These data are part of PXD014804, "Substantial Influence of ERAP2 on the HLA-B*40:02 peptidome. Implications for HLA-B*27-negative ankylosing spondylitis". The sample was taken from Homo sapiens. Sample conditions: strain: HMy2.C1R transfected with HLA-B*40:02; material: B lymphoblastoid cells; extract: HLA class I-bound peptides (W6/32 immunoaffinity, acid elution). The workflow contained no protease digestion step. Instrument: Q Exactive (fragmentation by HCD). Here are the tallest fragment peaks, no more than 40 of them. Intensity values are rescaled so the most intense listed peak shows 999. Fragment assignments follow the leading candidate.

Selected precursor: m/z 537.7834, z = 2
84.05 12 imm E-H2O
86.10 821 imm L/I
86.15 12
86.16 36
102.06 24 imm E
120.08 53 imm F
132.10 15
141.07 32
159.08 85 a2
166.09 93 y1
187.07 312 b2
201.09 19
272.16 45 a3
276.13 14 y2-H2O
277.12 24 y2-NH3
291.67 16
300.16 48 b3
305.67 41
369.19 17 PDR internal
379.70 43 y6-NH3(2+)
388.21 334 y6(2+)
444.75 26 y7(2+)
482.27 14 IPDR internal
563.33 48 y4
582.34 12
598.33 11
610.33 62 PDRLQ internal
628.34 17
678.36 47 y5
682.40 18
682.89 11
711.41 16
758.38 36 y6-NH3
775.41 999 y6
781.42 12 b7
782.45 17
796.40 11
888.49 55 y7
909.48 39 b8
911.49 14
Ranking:
1. GEIPDRLQF (confidence 0.99)
Molecular formula: C48H75N13O15
Calculated monoisotopic mass: 1073.5506 Da
Error: +1.6 ppm
Backbone bonds with an ion: 6 of 8
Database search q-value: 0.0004
Protein: 26S proteasome non-ATPase regulatory subunit 3 (PSMD3, O43242)
Protein's organism: Homo sapiens
Measured neutral mass: 1073.552 Da
Residues the ladder does not order: G1-E2, R6-L7